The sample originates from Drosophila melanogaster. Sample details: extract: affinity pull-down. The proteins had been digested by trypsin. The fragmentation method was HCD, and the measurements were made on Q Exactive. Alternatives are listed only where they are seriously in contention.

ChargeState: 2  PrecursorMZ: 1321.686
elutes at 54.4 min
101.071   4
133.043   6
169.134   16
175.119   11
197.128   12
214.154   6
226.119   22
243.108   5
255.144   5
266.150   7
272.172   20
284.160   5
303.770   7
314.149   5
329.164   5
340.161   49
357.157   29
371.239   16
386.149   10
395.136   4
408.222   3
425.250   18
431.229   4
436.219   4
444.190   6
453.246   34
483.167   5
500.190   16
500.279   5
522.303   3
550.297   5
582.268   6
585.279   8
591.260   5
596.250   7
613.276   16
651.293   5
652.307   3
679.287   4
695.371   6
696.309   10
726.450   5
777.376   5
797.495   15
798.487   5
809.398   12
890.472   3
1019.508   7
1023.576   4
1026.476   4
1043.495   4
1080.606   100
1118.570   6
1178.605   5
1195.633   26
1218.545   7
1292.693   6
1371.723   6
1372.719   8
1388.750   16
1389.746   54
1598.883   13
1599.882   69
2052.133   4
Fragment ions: {"y1": 175.119, "y2": 272.172, "y3": 371.239, "y4": 500.279, "y6": 726.450, "y7": 797.495, "y9": 1023.576, "y10": 1080.606, "y11": 1195.633, "y12": 1292.693, "y13": 1389.746, "y13++": 695.371, "y15": 1599.882, "y19": 2052.133, "b4": 431.229, "b5": 591.260, "b9": 1043.495, "y2-NH3": 255.144, "y11-NH3": 1178.605, "y13-H2O": 1371.723, "y13-NH3": 1372.719, "b3-H2O": 314.149, "b9-NH3": 1026.476, "internal PV-CO": 169.134, "internal PV": 197.128, "internal PQ": 226.119, "internal QN": 243.108, "internal SPV-H2O": 266.150, "internal SPV": 284.160, "internal PQN": 340.161, "internal PVC(cam)": 357.157, "internal C(cam)PQ": 386.149, "internal SPVC(cam)": 444.190, "internal PQNI": 453.246, "internal C(cam)PQN": 500.190, "internal PQNIP": 550.297, "internal PVC(cam)PQ": 582.268, "internal PVC(cam)PQN": 696.309, "immonium Q": 101.071, "immonium C(cam)": 133.043}
Leading candidate: FSPVC(cam)PQNIPIPPN(deam)GPEALLEVPR
P(correct): 0.99
Mods: carbamidomethylation on C5 and deamidation on N14
Formula: C120H188N30O35S
Calculated monoisotopic mass: 2641.3574 Da
Share of listed intensity explained: 78%
Cleavages seen: 14 of 23
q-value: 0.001
From protein: Neuroligin (Nlg2, Q6NR70)
Residues: 239-262
Species: Drosophila melanogaster
Order taken from the database: F1-V4, P6-I9, P10-I11, P16-E17